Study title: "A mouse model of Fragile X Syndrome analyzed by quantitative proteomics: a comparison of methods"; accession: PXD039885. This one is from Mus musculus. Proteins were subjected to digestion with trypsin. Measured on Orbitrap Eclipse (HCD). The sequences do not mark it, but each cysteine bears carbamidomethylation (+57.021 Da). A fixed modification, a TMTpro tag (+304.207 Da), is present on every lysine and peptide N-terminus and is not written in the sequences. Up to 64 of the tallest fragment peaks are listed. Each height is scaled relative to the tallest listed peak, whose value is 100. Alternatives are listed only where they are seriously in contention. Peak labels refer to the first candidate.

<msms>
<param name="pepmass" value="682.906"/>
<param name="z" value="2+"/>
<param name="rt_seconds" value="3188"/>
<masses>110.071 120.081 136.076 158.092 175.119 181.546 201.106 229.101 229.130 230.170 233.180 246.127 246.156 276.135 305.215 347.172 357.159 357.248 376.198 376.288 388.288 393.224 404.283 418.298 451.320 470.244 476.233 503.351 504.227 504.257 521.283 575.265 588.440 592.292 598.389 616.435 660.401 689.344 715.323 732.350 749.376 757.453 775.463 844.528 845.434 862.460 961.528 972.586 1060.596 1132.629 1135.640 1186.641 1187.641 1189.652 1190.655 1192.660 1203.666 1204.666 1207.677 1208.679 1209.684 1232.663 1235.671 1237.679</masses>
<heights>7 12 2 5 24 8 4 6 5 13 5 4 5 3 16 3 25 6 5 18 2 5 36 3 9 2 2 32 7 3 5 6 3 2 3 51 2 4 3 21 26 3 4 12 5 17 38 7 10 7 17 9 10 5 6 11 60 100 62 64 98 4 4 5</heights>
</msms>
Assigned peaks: [(175.119, "y1"), (246.156, "y2"), (393.224, "y3"), (521.283, "y4"), (749.376, "y6"), (862.460, "y7"), (961.528, "y8"), (404.283, "b1"), (503.351, "b2"), (616.435, "b3"), (844.528, "b5"), (972.586, "b6"), (158.092, "y1-NH3"), (229.130, "y2-NH3"), (376.198, "y3-NH3"), (504.257, "y4-NH3"), (732.350, "y6-NH3"), (845.434, "y7-NH3"), (376.288, "a1"), (588.440, "a3"), (347.172, "int. QFA"), (357.159, "int. PMQ"), (470.244, "int. LPMQ"), (504.227, "int. PMQF"), (575.265, "int. PMQFA"), (120.081, "imm(F)"), (305.215, "intact tag")]
Top hit: VVLPMQFAR
How sure: 99%
Intensity explained: 41%; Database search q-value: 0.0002; Protein: Trafficking protein particle complex subunit 10 (Trappc10, Q3TLI0); Residues: 578-586; Organism: Mus musculus